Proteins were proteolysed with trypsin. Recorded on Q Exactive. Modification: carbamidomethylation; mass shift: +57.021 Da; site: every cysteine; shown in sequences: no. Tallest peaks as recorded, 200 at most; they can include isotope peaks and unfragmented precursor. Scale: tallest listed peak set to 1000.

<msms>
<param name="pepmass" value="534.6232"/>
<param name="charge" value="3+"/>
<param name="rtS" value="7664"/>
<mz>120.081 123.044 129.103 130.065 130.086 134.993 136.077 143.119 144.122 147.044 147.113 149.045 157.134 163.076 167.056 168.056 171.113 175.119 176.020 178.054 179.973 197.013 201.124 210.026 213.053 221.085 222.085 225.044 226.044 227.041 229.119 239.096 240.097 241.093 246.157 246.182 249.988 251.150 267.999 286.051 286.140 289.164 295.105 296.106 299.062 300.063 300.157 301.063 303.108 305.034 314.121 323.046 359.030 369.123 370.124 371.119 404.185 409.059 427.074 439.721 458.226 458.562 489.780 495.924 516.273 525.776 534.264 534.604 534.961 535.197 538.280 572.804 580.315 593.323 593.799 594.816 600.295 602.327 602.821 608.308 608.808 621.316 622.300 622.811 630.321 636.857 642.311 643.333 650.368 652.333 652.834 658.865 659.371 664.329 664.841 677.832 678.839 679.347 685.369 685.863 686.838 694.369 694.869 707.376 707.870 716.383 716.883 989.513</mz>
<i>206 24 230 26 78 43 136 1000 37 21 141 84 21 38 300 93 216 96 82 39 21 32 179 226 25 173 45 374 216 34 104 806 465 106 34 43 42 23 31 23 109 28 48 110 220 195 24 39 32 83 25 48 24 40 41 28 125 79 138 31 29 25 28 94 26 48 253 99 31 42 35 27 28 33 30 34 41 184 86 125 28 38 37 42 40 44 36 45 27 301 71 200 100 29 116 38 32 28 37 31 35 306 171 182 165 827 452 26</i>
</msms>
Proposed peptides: {"GIDLAVAEVVTHLVK, carrying a calcium ion in place of two protons (+37.947 Da) at an undetermined site": "about even, 40%"}
Neutral mass: 1600.848 Da
Fragment assignments: 143.119 a(2), 716.383 y(13) 2+, 716.883 y(13) 2+ 13C, 129.103 y(1)-H2O, 171.113 b(2), 658.865 y(12) 2+, 602.327 y(11) 2+, 707.376 y(13)-H2O 2+, 147.113 y(1), 286.140 b(3), 659.371 y(12) 2+ 13C, 130.086 y(1)-NH3, 246.182 y(2), 144.122 a(2) 13C, 622.300 b(12) 2+, 593.323 y(11)-H2O 2+, 300.157 int(DLA)